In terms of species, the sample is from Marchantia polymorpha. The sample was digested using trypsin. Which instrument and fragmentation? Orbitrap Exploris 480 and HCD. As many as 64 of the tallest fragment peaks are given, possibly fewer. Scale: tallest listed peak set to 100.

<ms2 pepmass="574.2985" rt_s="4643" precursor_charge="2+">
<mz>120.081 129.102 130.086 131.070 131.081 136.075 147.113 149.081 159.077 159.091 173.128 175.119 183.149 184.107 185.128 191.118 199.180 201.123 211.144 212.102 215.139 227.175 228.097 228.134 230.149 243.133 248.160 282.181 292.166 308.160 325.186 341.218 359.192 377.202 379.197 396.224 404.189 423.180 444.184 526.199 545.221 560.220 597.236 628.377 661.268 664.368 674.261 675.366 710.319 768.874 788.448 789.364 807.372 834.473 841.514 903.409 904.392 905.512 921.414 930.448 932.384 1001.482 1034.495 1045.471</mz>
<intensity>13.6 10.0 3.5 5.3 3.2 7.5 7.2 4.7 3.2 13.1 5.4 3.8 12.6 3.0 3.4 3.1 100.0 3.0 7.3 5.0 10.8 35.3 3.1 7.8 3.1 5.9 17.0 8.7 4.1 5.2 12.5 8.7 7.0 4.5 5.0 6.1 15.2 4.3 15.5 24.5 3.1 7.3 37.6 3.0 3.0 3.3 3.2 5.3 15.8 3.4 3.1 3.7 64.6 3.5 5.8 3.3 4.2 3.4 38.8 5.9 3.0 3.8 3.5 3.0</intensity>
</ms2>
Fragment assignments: 147.113: y1, 248.160: y2, 377.202: y3, 526.199: y4, 597.236: y5, 710.319: y6, 807.372: y7, 404.189: y7^2+, 921.414: y8, 1034.495: y9, 227.175: b2, 341.218: b3, 1001.482: b9, 129.102: y1-H2O, 130.086: y1-NH3, 230.149: y2-H2O, 359.192: y3-H2O, 789.364: y7-H2O, 903.409: y8-H2O, 904.392: y8-NH3, 199.180: a2, 183.149: int(PI-CO), 184.107: int(NP-CO), 185.128: int(IA), 211.144: int(PI), 212.102: int(NP), 228.134: int(IN), 282.181: int(PIA), 325.186: int(INP), 396.224: int(NPIA), 560.220: int(PIAC[Methylthio]E), 661.268: int(PIAC[Methylthio]ET)
Putative peptide: LINPIAC[Methylthio]ETK (0.90)
Modified residues: methylthio (MMTS) blocking on C7
Theoretical neutral mass: 1146.5777 Da
Mass error: +4.1 ppm
Backbone bonds with an ion: 9 of 9
Residues the ladder does not order: none